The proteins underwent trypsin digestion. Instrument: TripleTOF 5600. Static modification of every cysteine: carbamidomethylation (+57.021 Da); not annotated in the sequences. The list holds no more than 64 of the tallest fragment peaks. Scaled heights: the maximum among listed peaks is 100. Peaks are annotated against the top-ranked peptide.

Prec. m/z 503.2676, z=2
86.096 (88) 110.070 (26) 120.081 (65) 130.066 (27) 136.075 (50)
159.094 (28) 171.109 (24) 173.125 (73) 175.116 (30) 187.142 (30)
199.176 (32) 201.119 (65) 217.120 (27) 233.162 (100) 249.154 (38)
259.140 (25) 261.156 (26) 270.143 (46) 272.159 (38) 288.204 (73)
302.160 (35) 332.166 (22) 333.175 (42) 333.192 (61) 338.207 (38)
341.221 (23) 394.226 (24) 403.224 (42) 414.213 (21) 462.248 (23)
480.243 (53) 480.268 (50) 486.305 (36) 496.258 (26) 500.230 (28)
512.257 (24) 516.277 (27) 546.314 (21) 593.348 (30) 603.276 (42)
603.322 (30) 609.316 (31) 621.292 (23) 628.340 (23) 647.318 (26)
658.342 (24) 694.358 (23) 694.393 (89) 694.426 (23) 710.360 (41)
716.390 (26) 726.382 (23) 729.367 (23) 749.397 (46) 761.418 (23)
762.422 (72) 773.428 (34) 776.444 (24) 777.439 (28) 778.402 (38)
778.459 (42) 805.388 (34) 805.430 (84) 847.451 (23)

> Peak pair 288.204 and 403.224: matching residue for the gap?
That is a gap of 115.020, so it matches aspartate (D) (residue mass 115.027).

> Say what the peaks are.
ion	m/z
y1 +R	175.116
y2 +I	288.204
y3 +D	403.224
y7	805.430
b5	516.277
b6 +S	603.322
a2	173.125
imm(L/I)	86.096
imm(F)	120.081

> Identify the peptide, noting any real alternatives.
1. ISPFASDIR, 0.95

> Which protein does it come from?
Protein RD3 (RD3, Q7Z3Z2), residues 159 to 167.